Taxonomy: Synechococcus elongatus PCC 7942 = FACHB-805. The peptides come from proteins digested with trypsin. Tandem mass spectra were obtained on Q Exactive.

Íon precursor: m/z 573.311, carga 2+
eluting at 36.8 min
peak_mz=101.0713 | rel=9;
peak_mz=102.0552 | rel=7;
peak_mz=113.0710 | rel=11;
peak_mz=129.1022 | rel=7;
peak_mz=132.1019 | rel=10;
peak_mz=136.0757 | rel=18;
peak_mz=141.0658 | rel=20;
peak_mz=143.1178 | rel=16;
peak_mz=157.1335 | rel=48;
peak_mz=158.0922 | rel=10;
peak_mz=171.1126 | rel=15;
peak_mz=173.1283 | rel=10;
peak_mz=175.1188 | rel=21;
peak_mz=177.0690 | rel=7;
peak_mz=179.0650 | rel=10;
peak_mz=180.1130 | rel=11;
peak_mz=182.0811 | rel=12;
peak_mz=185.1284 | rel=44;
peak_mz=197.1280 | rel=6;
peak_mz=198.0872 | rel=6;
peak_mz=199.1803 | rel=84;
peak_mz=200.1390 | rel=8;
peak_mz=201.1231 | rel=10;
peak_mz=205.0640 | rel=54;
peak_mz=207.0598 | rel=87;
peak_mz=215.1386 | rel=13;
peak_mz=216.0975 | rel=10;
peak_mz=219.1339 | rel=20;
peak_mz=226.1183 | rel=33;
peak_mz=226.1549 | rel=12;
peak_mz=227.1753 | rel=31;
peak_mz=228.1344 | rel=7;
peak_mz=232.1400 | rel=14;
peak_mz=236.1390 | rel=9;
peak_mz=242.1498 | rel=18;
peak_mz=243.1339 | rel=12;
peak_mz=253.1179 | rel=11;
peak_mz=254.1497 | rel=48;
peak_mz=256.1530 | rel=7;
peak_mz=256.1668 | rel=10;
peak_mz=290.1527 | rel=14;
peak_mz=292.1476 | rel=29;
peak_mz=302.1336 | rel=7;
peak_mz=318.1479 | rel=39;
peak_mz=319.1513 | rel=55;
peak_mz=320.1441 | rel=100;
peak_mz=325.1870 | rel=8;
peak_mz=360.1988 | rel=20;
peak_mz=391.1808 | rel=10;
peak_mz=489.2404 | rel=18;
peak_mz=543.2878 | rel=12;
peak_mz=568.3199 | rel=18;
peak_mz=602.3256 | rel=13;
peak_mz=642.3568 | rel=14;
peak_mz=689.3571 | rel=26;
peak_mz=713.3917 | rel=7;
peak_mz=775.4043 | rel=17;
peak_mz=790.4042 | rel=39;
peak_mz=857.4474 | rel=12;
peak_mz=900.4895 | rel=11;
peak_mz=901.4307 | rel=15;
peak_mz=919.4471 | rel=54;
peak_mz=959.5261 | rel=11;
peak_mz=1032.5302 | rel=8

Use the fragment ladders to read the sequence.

Precursor m/z 573.311 at 2+ works out to 1144.607 Da neutral mass.

The y-ion series, read from the C-terminus, with a start of 19.018 (water plus a proton):
y1 175.1188: +156.1010 = R
y2 232.1400: +57.0212 = G
y3 360.1988: +128.0588 = Q
y4 489.2404: +129.0416 = E
y5 602.3256: +113.0852 = L/I
y6 689.3571: +87.0315 = S
y7 790.4042: +101.0471 = T
y8 919.4471: +129.0429 = E
y9 1032.5302: +113.0831 = L/I
Interval from the last y ion to the full peptide (MH+): 113.08 = L/I

Spectrum assigned to LLETSLEQGR (calc. 1144.609 Da). These steps cannot tell L from I.

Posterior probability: 99%
Matched peaks: imm Q (101.0713), imm E (102.0552), y1-NH3 (158.0922), y1 (175.1188), a2 (199.1803), b2 (227.1753), y2 (232.1400), y3 (360.1988), y4 (489.2404), y5 (602.3256), y6 (689.3571), y7 (790.4042), y8-H2O (901.4307), y8 (919.4471), y9 (1032.5302)